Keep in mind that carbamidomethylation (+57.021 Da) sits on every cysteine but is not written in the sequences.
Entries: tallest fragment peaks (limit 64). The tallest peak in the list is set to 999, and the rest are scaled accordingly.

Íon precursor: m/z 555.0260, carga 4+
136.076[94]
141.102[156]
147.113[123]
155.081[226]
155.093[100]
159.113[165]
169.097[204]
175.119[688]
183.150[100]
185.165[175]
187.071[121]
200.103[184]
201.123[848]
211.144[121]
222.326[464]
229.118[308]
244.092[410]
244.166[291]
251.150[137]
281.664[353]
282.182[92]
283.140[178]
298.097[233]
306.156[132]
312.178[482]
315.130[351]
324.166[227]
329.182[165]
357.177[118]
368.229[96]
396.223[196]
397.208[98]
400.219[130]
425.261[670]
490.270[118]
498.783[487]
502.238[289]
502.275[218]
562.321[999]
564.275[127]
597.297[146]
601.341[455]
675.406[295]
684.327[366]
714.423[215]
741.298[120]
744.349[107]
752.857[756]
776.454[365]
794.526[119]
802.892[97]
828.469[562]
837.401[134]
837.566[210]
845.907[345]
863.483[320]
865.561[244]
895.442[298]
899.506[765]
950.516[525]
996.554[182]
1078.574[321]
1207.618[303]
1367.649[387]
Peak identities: 175.119 y(1), 312.178 y(2), 425.261 y(3), 562.321 y(4), 281.664 y(4)^2+, 675.406 y(5), 776.454 y(6), 863.483 y(7), 950.516 y(8), 1078.574 y(9), 1207.618 y(10), 1367.649 y(11), 684.327 y(11)^2+, 752.857 y(12)^2+, 502.238 y(12)^3+, 845.907 y(14)^2+, 564.275 y(14)^3+, 895.442 y(15)^2+, 597.297 y(15)^3+, 200.103 b(3), 315.130 b(4), 744.349 y(12)-NH3^2+, 837.401 y(14)-NH3^2+, 187.071 int AD, 201.123 int DI-CO, 229.118 int DI, 244.092 int GAD, 251.150 int IH, 298.097 int HC, 306.156 int SVH-H2O, 324.166 int SVH, 357.177 int GADI
Candidate peptides:
  AGADIVSVHCEQSSTIHLHR (almost certain)
PTMs: only the fixed ones; Elemental formula: C92H149N31O31S; Calculated monoisotopic mass: 2216.0756 Da; Mass error: -0.3 ppm; Intensity explained: 62%; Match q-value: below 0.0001; Protein: ribulose-phosphate 3-epimerase (KK1_001771, A0A151SL26); Residues: 136-155; Taxon: Cajanus cajan; Neutral mass: 2216.075 Da; Order taken from the database: A1-A3, S7-V8
Likely co-fragmented peptide: LPANLVQAQR [z=2] - 211.144 b(2), 282.182 b(3), 396.223 b(4), 502.275 y(4), 601.341 y(5), 714.423 y(6), 828.469 y(7), 899.506 y(8), 996.554 y(9)

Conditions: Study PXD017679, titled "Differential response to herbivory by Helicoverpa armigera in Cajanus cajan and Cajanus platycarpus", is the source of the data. Source species: Cajanus cajan. Leaf protein extraction, FASP digestion with trypsin, C18 stage-tip cleanup, LC-MS/MS on Q Exactive HF. Sample conditions: material: leaf. Protein digestion was performed with trypsin. Instrument = Q Exactive HF.